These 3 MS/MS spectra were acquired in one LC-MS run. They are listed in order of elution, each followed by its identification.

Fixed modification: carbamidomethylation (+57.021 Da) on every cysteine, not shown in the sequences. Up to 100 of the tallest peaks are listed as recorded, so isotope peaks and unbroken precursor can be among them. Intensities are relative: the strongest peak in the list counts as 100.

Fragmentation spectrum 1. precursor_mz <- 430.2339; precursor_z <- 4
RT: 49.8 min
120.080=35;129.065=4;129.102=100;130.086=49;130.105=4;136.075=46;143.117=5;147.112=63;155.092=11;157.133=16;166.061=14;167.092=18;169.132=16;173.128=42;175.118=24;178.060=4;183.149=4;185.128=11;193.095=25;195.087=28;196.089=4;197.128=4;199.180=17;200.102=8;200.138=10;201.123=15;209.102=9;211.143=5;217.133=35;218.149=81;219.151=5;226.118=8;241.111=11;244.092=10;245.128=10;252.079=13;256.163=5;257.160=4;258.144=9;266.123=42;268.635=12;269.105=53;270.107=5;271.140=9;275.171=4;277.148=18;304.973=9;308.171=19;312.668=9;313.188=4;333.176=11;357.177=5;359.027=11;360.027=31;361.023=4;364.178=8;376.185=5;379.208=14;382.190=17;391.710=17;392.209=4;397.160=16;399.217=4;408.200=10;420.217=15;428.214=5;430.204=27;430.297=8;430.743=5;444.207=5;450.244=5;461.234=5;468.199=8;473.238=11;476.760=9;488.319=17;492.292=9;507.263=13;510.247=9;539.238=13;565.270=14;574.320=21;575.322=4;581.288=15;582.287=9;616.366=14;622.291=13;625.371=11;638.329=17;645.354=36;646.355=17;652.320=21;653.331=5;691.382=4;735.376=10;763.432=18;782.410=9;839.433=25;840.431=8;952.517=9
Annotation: 129.102 y1-H2O | 218.149 y2 | 147.112 y1 | 130.086 y1-NH3 | 266.123 internal GHA | 645.354 y6 | 217.133 a2 | 839.433 y8 | 652.320 b6 | 574.320 y5 | 308.171 internal LGH | 167.092 y3²⁺ | 382.190 b3 | 646.355 y6+i | 391.710 y7²⁺ | 581.288 b5 | 420.217 y8²⁺ | 201.123 y2-NH3 | 379.208 internal LGHA | 333.176 y3 | 245.128 b2 | 408.200 internal HQAA | 200.138 y2-H2O | 510.247 b4 | 271.140 internal QAA | 782.410 y7 | 582.287 b5+i | 476.760 y9²⁺ | 952.517 y9 | 364.178 b3-H2O | 468.199 internal MHQA | 840.431 y8+i | 256.163 internal AAL | 428.214 internal ALQD | 450.244 internal HALQ | 357.177 internal LQD | 461.234 y4 | 219.151 y2+i | 444.207 y4-NH3 | 313.188 internal ALQ | 392.209 y7²⁺+i | 575.322 y5+i | 130.105 y1-H2O+i
ID: LMHQAALLGHALQDAK with an M+1 precursor - 99%

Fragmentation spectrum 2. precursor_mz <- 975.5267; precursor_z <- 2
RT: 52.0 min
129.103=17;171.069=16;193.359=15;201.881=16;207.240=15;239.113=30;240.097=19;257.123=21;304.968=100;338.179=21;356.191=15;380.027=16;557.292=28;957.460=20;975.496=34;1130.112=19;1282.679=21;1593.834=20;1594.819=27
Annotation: 239.113 b2-H2O | 557.292 y5 | 1282.679 y11 | 257.123 b2 | 338.179 b3-H2O | 1593.834 y14 | 240.097 b2-NH3 | 129.103 y1-H2O | 356.191 b3
ID: QQVPITPVSQWKPESPK with an M+1 precursor - 90%

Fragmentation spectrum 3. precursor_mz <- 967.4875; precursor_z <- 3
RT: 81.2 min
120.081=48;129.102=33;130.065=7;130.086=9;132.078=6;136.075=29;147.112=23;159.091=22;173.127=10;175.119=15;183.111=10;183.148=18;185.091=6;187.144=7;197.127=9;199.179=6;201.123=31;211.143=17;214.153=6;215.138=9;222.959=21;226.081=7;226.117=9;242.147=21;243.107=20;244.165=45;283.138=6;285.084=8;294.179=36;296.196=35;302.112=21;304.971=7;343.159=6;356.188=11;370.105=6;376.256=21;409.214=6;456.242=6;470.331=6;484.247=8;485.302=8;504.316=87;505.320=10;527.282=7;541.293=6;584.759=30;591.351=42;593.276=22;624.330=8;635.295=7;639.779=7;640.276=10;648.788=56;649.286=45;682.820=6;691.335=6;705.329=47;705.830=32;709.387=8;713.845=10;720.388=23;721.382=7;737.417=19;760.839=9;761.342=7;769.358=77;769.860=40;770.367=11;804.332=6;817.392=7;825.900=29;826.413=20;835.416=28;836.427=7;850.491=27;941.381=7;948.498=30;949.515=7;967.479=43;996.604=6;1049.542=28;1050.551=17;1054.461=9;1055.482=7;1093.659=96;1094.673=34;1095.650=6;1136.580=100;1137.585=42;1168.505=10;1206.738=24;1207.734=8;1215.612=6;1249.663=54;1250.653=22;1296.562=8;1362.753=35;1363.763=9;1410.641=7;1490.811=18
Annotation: 1136.580 y10 | 504.316 y4 | 769.358 b12²⁺ | 648.788 b10²⁺ | 1249.663 y11 | 120.081 immonium F | 705.329 b11²⁺ | 649.286 b10²⁺+i | 1137.585 y10+i | 591.351 y5 | 769.860 b12²⁺+i | 294.179 y2 | 1362.753 y12 | 129.102 y1-H2O | 705.830 b11²⁺+i | 201.123 internal LS | 948.498 y8 | 584.759 b9²⁺ | 136.075 immonium Y | 825.900 b13²⁺ | 1049.542 y9 | 835.416 y7 | 147.112 y1 | 720.388 y6 | 159.091 immonium W | 302.112 b2 | 242.147 internal QL | 243.107 internal NQ | 183.148 internal PI-CO | 1490.811 y13 | 211.143 internal PI | 1050.551 y9+i | 356.188 internal INQ | 770.367 b12²⁺+2i | 640.276 b10-NH3²⁺ | 183.111 internal LS-H2O | 173.127 internal LS-CO | 1168.505 b9 | 505.320 y4+i | 760.839 b12-NH3²⁺ | 1363.763 y12+i | 1054.461 b8 | 197.127 internal TI-H2O | 215.138 internal TI | 130.086 y1-NH3 | 1296.562 b10 | 484.247 internal NQLQ | 836.427 y7+i | 817.392 b13-NH3²⁺ | 761.342 b12-NH3²⁺+i | 187.144 internal TI-CO | 941.381 b7 | 639.779 b10-H2O²⁺ | 804.332 b6 | 214.153 internal QL-CO | 185.091 internal SP
ID: WDYHTTHINQLQLLSTIDESPIFK with an M+1 precursor - 99%

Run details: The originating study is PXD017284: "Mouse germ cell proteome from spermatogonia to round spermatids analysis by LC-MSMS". Taxonomy: Mus musculus. The sample: material: male germ cells; fraction: fraction 4. Proteolysis was carried out with trypsin. The peptide ions were fragmented by HCD; the mass spectrometer was Q Exactive HF.